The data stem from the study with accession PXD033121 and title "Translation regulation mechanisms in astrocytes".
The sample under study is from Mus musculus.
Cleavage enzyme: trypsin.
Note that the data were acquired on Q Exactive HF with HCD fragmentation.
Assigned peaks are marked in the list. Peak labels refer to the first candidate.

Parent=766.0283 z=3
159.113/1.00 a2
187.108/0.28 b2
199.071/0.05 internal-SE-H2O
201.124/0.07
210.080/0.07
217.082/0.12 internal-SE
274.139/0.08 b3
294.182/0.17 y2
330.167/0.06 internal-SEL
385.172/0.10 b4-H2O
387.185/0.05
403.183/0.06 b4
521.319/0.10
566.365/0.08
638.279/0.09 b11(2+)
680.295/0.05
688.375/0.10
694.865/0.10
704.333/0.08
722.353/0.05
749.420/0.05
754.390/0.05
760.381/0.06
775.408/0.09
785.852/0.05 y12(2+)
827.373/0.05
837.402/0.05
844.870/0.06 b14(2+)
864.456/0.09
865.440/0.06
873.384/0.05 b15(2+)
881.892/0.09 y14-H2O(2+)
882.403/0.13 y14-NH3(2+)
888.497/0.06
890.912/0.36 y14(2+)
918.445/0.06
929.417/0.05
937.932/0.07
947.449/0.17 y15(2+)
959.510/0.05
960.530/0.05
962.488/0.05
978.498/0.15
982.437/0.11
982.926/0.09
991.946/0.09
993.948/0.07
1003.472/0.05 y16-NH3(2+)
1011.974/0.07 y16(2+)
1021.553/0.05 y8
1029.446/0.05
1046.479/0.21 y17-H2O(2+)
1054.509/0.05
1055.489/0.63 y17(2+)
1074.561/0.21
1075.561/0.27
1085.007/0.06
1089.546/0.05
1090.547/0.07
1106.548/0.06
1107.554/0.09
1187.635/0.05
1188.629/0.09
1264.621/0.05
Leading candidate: SVSELPIMHQDWLNGKEFK and a calcium ion in place of two protons (+37.947 Da), position not fixed by the fragments
Certainty: 0.90